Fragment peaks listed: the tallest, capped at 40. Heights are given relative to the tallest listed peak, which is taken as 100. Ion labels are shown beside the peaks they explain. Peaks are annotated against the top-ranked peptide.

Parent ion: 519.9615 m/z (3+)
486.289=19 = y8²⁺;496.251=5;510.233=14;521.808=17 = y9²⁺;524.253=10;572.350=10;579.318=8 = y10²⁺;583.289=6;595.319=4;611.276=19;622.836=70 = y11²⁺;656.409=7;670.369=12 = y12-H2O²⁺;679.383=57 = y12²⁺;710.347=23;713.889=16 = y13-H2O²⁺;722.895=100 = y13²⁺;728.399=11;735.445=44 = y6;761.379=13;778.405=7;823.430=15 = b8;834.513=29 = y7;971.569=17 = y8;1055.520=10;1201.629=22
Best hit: LSLSDAHVLSYKPK (prob. 99%)
Mods: none
Formula: C71H116N18O21
Calculated mass: 1556.8562 Da
Precursor error: +4.1 ppm
Cleavages seen: 8 of 13
Measured neutral mass: 1556.863 Da
Stretches of unproven order: L9-K14

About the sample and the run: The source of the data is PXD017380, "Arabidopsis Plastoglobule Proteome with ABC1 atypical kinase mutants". Material from Arabidopsis thaliana was analysed. The sample: strain: Col-0; time: 2.5 weeks growth; medium: soil, 16 hour photoperiod. Peptides were produced with trypsin as the protease. Instrument | Q Exactive.